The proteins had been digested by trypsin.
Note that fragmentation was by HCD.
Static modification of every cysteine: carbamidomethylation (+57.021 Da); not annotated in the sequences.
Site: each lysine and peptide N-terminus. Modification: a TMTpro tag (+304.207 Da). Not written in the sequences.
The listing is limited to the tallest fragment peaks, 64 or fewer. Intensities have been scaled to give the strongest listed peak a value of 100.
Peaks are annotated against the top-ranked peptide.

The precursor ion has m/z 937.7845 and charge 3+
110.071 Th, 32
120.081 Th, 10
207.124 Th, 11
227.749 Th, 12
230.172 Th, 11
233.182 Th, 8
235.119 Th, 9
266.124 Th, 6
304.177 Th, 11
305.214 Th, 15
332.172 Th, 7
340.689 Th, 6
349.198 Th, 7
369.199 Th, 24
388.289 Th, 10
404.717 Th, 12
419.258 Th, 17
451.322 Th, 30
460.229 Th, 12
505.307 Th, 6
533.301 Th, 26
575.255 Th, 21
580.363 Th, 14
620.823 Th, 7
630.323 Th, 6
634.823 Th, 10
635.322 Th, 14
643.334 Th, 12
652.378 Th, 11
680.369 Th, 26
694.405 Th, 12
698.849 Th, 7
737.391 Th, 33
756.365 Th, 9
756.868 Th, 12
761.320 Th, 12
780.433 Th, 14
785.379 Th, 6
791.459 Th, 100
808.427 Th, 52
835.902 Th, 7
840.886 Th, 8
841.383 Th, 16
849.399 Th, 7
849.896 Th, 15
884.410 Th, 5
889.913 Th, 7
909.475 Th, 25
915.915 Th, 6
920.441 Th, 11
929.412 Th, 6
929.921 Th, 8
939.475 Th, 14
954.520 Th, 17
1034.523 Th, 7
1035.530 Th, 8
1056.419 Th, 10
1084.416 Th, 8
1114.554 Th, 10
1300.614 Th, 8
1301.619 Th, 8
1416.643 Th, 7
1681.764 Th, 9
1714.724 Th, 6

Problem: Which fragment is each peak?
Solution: 451.322: y1 +K, 580.363: y2 +E, 694.405: y3 +N, 791.459: y4 +P, 954.520: y5 +Y, 1114.554: y6 +C, 1300.614: y8 +GE, 840.886: y11 2+ +HQN[Deamidated], 419.258: b1 +N, 533.301: b2 +N, 680.369: b3 +F, 737.391: b4 +G, 808.427: b5 +A, 1034.523: b7 +EP, 634.823: b9 2+ +PH, 698.849: b10 2+ +Q, 756.365: b11 2+ +N[Deamidated], 849.399: b13 2+ +GE, 929.412: b14 2+ +C, 920.441: b6-NH3, 505.307: a2, 652.378: a3, 780.433: a5, 207.124: internal PH-CO, 235.119: internal PH, 266.124: internal HQ, 332.172: internal PPH, 460.229: internal PPHQ, 575.255: internal PPHQN[Deamidated], 110.071: immonium H, 120.081: immonium F, 305.214: whole tag, 635.322: b9 2+ isotope, 756.868: b11 2+ isotope, 841.383: y11 2+ isotope, 929.921: b14 2+ isotope, 1035.530: b7 isotope, 1301.619: y8 isotope

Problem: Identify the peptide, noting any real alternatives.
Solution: NNFGAEPPHQN[Deamidated]GECYPNEK
Conf.: 98%
Not ruled out: none

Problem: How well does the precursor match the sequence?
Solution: Theoretical m/z 937.7811; mass error +3.6 ppm.

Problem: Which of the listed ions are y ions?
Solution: y1, y2, y3, y4, y5, y6, y8 and y11.

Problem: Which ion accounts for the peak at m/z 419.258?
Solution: Peak m/z 419.258 -> b1: the first residue (N), charge 1+.